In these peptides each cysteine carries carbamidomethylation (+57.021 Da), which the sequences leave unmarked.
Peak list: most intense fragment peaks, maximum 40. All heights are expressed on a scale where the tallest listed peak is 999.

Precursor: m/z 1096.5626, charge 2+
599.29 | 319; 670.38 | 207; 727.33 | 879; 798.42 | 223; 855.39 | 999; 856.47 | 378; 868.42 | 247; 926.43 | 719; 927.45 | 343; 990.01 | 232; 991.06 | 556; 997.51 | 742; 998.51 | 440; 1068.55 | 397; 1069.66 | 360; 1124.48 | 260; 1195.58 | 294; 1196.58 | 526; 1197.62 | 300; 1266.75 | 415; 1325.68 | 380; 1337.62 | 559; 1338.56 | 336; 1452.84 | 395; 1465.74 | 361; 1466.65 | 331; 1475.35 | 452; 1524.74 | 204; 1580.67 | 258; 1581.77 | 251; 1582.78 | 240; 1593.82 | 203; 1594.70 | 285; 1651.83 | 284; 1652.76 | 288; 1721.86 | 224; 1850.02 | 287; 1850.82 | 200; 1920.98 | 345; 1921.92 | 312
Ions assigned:
mz,ion
599.29,y7+
670.38,y8+
727.33,y9+
798.42,y10+
855.39,y11+
856.47,y11+ isotope
868.42,b10+
926.43,y12+
927.45,y12+ isotope
997.51,y13+
998.51,y13+ isotope
1068.55,y14+
1124.48,b12+
1195.58,b13+
1196.58,y15+
1197.62,y15+ isotope
1266.75,b14+
1337.62,b15+
1338.56,b15+ isotope
1452.84,y17+
1465.74,b17+
1466.65,b17+ isotope
1580.67,y19+
1581.77,y19+ isotope
1593.82,b19+
1651.83,y20+
1652.76,y20+ isotope
1721.86,b21+
1850.02,b23+
1850.82,b23+ isotope
1920.98,b24+
1921.92,b24+ isotope
Hits:
1) LVAGAEAGAQQQAAAGAGAGAGAAPR: very high, 99%
Elemental formula: C90H150N32O32
Calculated monoisotopic mass: 2191.1094 Da
Mass error: +0.6 ppm
Bond coverage: 16 of 25
Precursor neutral mass: 2191.111 Da
Order not fixed by the main ion series: L1-E6, G8-A9, G20-A21, G22-A23, P25-R26

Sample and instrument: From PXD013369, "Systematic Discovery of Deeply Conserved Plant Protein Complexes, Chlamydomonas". The sample was sourced from Chlamydomonas reinhardtii. Recorded for this sample: run type: fraction series; strain: UTEX 2337 (cell wall-less); material: whole cells; extract: nuclear extract (CelLytic PN kit); method: size exclusion fractionation (BioSep-SEC-s4000), Orbitrap Fusion; fraction: 14. The protease used was trypsin. Low-resolution MS/MS; allow 0.5 m/z on fragment masses.